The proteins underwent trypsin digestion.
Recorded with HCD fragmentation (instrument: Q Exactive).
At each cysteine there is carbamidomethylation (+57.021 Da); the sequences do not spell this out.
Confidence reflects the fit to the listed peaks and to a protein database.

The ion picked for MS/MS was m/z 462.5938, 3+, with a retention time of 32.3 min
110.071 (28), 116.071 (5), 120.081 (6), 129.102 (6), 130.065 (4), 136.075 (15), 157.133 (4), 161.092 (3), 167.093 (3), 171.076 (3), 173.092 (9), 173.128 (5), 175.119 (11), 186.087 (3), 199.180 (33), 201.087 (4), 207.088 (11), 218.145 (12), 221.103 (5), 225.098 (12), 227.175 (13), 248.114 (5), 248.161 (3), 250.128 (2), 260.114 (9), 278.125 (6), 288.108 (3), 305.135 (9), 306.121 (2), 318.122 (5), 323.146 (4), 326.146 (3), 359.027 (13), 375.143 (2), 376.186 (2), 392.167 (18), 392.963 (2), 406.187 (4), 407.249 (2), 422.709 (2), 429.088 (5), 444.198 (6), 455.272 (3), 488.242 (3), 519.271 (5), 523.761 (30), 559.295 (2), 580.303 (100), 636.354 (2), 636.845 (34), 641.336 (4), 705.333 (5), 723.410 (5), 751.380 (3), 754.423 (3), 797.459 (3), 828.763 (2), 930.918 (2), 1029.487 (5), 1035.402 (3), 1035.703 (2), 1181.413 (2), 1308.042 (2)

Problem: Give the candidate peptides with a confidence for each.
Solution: ILIANRGEIACR, high

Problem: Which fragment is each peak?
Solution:
  175.119 y1
  186.087 int AN
  199.180 a2
  227.175 b2
  318.122 y2-NH3
  406.187 y3
  422.709 y7-NH3++
  455.272 int IANR
  488.242 y8++
  519.271 y4
  523.761 y9++
  580.303 y10++
  636.845 y11++
  705.333 y6
  1029.487 y9-NH3

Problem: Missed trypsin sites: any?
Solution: 1, on the C-terminal side of R6.

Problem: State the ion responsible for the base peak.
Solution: The peak at m/z 580.303 is assigned to y10++, which represents the last 10 residues (IANRGEIACR), charge 2+.